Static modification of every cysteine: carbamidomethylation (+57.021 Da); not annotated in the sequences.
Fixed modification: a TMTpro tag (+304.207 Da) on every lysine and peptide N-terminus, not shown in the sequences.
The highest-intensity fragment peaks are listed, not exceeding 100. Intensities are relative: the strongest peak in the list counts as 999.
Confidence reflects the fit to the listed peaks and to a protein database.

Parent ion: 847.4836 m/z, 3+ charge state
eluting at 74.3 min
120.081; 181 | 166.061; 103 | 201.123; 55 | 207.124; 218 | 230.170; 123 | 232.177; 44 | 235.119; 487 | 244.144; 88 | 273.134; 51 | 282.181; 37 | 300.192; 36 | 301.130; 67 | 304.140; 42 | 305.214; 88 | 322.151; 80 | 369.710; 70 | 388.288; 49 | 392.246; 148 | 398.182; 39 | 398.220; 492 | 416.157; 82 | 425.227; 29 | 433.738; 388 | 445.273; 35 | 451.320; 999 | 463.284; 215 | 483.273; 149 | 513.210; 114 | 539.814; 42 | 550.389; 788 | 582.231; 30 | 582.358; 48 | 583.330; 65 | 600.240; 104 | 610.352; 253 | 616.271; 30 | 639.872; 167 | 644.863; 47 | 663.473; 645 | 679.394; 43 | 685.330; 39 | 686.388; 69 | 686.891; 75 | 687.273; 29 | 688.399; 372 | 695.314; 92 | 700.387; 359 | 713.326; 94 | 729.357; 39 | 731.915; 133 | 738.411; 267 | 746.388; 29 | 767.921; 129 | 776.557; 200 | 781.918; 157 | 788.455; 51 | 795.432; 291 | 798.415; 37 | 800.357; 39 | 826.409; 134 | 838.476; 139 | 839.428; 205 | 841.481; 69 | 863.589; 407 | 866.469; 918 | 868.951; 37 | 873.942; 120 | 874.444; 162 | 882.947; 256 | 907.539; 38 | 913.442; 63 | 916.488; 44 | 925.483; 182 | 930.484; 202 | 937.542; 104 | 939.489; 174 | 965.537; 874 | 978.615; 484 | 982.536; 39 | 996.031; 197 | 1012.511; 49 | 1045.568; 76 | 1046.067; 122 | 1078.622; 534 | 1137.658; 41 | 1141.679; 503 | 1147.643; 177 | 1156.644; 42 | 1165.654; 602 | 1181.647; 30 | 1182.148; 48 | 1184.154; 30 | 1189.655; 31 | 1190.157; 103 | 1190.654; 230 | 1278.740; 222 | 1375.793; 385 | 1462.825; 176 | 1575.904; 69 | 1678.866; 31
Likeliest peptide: SAFQGAVISPHYDSLLVK (prob. 99%)
Modified residues: only the fixed ones
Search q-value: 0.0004
Peptide ends: one end was not made by the enzyme
Fragment matches:
120.08,imm(F)
201.12,IS internal
207.12,PH-CO internal
235.12,PH internal
273.13,HY-CO internal
282.18,VIS-H2O internal
300.19,VIS internal
301.13,HY internal
304.14,SPH-H2O internal
305.21,whole tag
322.15,SPH internal
392.25,b1
398.18,PHY internal
416.16,HYD internal
445.27,b2-H2O
451.32,y1
463.28,b2
513.21,PHYD internal
550.39,y2
582.36,a3
600.24,PHYDS internal
610.35,b3
639.87,y8++
663.47,y3
679.39,y9-H2O++
688.40,y9++
700.39,b11++
713.33,PHYDSL internal
731.92,y10++
738.41,b4
776.56,y4
781.92,b12++
788.46,y11++
795.43,b5
838.48,a6
839.43,b13++
841.48,parent-H2O+++
863.59,y5
866.47,b6
873.94,b14-H2O++
874.44,b14-H2O++ iso1
882.95,b14++
930.48,b15-H2O++
937.54,a7
939.49,b15++
965.54,b7
978.62,y6
996.03,b16++
1045.57,b17++
1046.07,b17++ iso1
1078.62,b8
1137.66,a9
1141.68,y7
1147.64,b9-H2O
1165.65,b9
1278.74,y8
1375.79,y9
1462.83,y10
1575.90,y11

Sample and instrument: The sample comes from Mus musculus. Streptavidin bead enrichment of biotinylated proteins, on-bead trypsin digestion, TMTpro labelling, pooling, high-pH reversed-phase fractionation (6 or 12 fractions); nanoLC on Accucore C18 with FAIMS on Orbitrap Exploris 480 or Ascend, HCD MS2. Experimental condition: extract: streptavidin-enriched biotinylated proteins; fraction: fraction 11. Digestion of the proteins employed trypsin. Spectra were acquired by HCD fragmentation.